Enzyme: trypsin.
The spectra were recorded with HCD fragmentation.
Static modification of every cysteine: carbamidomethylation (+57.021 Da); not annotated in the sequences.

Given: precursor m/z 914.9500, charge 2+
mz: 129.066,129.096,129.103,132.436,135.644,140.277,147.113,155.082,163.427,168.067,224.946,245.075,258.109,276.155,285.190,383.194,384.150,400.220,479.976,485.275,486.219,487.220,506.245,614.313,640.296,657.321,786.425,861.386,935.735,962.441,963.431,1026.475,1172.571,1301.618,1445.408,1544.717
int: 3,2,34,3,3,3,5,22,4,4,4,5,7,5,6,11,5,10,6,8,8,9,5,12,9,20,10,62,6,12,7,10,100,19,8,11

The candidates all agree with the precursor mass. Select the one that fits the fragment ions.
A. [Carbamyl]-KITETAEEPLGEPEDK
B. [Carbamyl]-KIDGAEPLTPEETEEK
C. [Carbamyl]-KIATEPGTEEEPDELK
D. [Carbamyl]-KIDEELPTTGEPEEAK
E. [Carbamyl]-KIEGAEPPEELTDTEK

Option B.

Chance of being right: 99%
Fragment ions: y1 147.113, y2 276.155, y4 506.245, y7 861.386, y8 962.441, y10 1172.571, y11 1301.618, y14 1544.717, b2 285.190, b3 400.220, b6 657.321, y1-H2O 129.103, b3-NH3 383.194, b6-NH3 640.296, internal GA 129.066, internal GAE 258.109